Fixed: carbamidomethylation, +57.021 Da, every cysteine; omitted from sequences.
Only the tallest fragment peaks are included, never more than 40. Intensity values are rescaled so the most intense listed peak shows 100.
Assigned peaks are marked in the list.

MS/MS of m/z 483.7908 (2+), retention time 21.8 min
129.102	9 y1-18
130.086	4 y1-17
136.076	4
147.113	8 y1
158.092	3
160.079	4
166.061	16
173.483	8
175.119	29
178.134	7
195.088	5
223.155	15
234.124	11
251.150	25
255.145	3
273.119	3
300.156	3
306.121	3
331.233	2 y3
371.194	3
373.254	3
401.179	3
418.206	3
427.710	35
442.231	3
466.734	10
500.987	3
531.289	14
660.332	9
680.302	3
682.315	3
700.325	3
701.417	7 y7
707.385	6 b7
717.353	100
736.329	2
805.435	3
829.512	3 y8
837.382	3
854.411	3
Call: HKAAEVALK
Match confidence: 90%
Alternative assignments: none in contention
Precursor mass error: +1.3 ppm
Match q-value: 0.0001
Species: Homo sapiens

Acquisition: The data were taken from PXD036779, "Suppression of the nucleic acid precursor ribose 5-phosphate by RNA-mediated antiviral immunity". Organism of origin: Homo sapiens. Sample details: strain: HEK293 (PKR suppressed); material: cells; time: 48 h after transfection; extract: GFP-Trap pull-down, tryptic digest. Digested with trypsin. Recorded on Orbitrap Fusion.